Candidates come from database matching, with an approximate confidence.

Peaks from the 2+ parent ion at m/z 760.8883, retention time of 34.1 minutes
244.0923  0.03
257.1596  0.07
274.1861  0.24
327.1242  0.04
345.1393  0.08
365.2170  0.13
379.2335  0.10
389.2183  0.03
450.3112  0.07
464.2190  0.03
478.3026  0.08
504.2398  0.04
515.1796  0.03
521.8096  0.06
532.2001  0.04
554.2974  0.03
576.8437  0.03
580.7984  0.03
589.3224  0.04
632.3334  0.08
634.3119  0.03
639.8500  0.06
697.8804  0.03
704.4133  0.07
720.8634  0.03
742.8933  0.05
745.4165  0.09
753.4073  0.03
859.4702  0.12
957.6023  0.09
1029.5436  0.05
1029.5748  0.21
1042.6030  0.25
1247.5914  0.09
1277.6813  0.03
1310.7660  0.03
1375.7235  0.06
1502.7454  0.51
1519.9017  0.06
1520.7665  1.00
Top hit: QDTFGLNLKDDVR [0.99]
PTMs: none
Formula: C65H105N19O23
Theoretical neutral mass: 1519.7631 Da
Backbone bonds with an ion: 9 of 12
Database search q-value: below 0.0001
Source protein: LptC-related lipopolysaccharide assembly protein (CCNA_03716, A0A0H3CE40)
Position in protein: 143-155
Measured neutral mass: 1519.762 Da
Stretches of unproven order: Q1-D2, G5-L6, V12-R13
Peak labels:
* 244.09 = b2
* 257.16 = y2-NH3
* 274.19 = y2
* 327.12 = b3-H2O
* 345.14 = b3
* 389.22 = y3
* 504.24 = y4
* 532.20 = b5-NH3
* 632.33 = y5
* 745.42 = y6
* 859.47 = y7
* 1029.57 = y9
* 1247.59 = b11
* 1277.68 = y11
* 1520.77 = parent

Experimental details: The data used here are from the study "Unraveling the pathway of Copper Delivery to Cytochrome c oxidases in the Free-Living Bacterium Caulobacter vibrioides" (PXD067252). Material from Caulobacter vibrioides NA1000 was analysed. Recorded for this sample: strain: NA1000; material: whole cells. The digest was prepared with trypsin. Measured on timsTOF Pro.